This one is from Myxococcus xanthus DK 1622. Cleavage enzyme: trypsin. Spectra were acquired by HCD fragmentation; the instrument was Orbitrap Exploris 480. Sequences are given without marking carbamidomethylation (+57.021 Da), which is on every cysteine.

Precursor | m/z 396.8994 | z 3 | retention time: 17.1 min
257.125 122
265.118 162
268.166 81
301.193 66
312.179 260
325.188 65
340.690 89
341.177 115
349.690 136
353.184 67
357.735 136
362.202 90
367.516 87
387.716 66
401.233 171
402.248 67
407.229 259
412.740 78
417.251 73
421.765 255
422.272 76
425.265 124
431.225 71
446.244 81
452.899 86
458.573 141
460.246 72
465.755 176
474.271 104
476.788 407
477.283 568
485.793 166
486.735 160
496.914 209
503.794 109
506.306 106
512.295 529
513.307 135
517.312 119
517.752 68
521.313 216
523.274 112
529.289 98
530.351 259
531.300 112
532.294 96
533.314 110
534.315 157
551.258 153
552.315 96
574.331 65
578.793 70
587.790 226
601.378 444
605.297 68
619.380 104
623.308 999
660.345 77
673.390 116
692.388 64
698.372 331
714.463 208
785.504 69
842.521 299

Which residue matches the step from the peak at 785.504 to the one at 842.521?
The match is glycine (G): gap 57.017, residue mass 57.021.

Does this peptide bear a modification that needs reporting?
No, nothing to report.

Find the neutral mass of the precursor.
In daltons, 1187.676, from (m/z − 1.00728) × 3.

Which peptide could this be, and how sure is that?
FAQGALANLRK (very high, 99%)

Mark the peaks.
{"477.283": "y9-NH3(2+)", "601.378": "y5", "842.521": "y8", "421.765": "y8(2+)", "521.313": "y10(2+)", "714.463": "y6", "485.793": "y9(2+)", "357.735": "y6(2+)", "257.125": "AQG internal", "785.504": "y7", "301.193": "y5(2+)"}

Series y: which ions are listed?
y5, y6, y7, y8, y9 and y10.